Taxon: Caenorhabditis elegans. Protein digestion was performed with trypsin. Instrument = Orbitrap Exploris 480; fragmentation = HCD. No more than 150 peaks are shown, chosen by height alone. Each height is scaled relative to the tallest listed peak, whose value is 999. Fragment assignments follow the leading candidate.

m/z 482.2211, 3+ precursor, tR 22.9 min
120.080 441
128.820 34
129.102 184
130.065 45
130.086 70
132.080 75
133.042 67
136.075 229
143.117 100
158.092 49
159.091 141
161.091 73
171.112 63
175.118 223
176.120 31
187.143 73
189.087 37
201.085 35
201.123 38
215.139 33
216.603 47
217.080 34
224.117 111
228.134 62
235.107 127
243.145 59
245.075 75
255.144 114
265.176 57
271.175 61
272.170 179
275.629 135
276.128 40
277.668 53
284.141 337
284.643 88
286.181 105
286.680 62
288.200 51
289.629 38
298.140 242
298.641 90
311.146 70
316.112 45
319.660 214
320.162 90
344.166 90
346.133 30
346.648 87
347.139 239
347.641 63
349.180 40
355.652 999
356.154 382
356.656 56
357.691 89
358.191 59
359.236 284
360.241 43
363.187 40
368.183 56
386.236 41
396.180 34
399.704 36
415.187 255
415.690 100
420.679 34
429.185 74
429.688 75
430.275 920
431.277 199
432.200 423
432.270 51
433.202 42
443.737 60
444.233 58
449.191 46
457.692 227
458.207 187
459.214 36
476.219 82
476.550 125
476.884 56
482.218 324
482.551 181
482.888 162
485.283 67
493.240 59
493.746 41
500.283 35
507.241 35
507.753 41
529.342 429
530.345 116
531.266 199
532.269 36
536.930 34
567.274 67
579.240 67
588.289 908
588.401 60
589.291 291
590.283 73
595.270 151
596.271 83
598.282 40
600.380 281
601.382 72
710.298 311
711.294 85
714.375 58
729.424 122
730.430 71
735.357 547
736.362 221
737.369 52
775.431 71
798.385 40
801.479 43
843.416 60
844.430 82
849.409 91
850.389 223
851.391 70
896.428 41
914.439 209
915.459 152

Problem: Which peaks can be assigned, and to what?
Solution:
355.65: b5²⁺
588.29: y5
735.36: y6
120.08: F immonium
432.20: y3
356.15: b5²⁺ M+1
482.22: p³⁺
710.30: b5
589.29: y5 M+1
298.14: b4²⁺
347.14: b5-NH3²⁺
457.69: b7²⁺
175.12: y1
850.39: y7
736.36: y6 M+1
531.27: y4
458.21: b3
482.55: p³⁺ M+1
272.17: y2
482.89: p³⁺ M+2
595.27: b4
159.09: W immonium
476.55: p-NH3³⁺
255.14: y2-NH3
298.64: b4²⁺ M+1
346.65: b5-H2O²⁺
596.27: b4 M+1
476.22: p-H2O³⁺
429.69: b6²⁺ M+1
429.19: b6²⁺
851.39: y7 M+1
567.27: a4
133.04: C(cam) immonium
347.64: b5-NH3²⁺ M+1
476.88: p-NH3³⁺ M+1
368.18: y6²⁺
356.66: b5²⁺ M+2
737.37: y6 M+2
158.09: y1-NH3
216.60: y3²⁺
433.20: y3 M+1
289.63: b4-NH3²⁺
532.27: y4 M+1
459.21: b3 M+1
176.12: y1 M+1

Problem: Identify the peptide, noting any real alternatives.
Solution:
1) WRDHDFGVC[Carbamidomethyl]PR (high, 99%)

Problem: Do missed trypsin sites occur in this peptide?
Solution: n = 1; after R2.

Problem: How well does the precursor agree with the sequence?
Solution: The theoretical value, m/z 482.2228, yields a relative error of -3.5 ppm.

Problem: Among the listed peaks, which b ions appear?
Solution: b3, b4, b5, b6 and b7.

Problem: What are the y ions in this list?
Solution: y1, y2, y3, y4, y5, y6 and y7.